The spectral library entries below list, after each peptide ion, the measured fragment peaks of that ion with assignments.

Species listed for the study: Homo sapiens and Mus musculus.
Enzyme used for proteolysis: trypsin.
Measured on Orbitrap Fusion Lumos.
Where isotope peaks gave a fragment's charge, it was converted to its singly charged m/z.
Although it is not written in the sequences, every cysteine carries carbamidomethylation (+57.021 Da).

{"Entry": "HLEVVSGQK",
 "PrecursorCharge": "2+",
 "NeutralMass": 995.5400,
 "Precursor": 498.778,
 "MZ": [101.0711, 102.0545, 110.0712, 113.1073, 115.0125, 120.0808, 120.9332, 126.0910, 129.0936, 129.1024, 130.0491, 130.0863, 136.0757, 147.0756, 147.1130, 157.1331, 165.1026, 175.1194, 178.2903, 191.1176, 199.1431, 212.1407, 213.1245, 215.1373, 218.1507, 223.1559, 225.0991, 239.1134, 240.0988, 240.1341, 242.1536, 243.1361, 244.1305, 251.1509, 258.1452, 266.1513, 294.1196, 332.1936, 342.2064, 351.1663, 362.1832, 380.1942, 385.1312, 398.2452, 407.2042, 419.2265, 422.1884, 422.9087, 479.2630, 481.2753, 504.2783, 518.2937, 528.2689, 578.3296, 591.3055, 617.3641, 642.3510, 688.3647, 720.3613, 729.4095, 739.4203, 746.4081, 753.4171, 859.4916],
 "intensity": [84, 65, 609, 46, 42, 363, 52, 101, 64, 731, 57, 303, 146, 59, 578, 84, 447, 240, 373, 73, 67, 101, 95, 94, 188, 568, 172, 159, 108, 142, 69, 77, 310, 617, 139, 126, 71, 97, 84, 92, 166, 130, 252, 88, 72, 268, 70, 61, 163, 224, 75, 145, 88, 135, 97, 110, 71, 1000, 178, 111, 74, 534, 291, 392],
 "assignment": ["Imm-Q", "Imm-E", "Imm-H", "", "", "", "", "", "", "y(1)-18", "", "y(1)-17", "", "", "y(1)", "", "", "", "", "", "internal-VV", "", "", "", "", "a(2)", "", "", "", "b(4)^2+", "", "internal-LE", "internal-VSG", "b(2)", "y(2)-17", "", "", "y(3)", "internal-LEV", "", "b(3)-18", "b(3)", "", "", "", "y(4)", "", "", "b(4)", "", "", "y(5)", "", "b(5)", "", "y(6)", "", "", "", "", "", "y(7)", "", "y(8)"]}
Confidence: firm

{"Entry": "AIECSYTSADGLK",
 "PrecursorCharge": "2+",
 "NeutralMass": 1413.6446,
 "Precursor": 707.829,
 "MZ": [127.3521, 129.0655, 129.1024, 130.0858, 136.0763, 136.4788, 144.8009, 147.1128, 154.1327, 157.1332, 175.1189, 185.1289, 199.7664, 201.1243, 215.1376, 258.4689, 290.0831, 317.2193, 441.2461, 503.2850, 590.3121, 663.3672, 677.4409, 690.3710, 691.3634, 854.4266, 941.4559, 1101.5048, 1212.5132, 1230.5355],
 "intensity": [74, 183, 180, 141, 94, 71, 71, 192, 113, 1000, 461, 289, 103, 98, 93, 100, 97, 234, 821, 116, 201, 538, 177, 149, 398, 244, 512, 246, 130, 248],
 "assignment": ["", "", "y(1)-18", "y(1)-17", "Imm-Y", "", "", "y(1)", "", "a(2)", "", "b(2)", "", "", "", "", "internal-EC", "y(3)", "", "y(5)", "y(6)", "", "", "", "y(7)", "y(8)", "y(9)", "y(10)", "y(11)-18", "y(11)"]}
Confidence: firm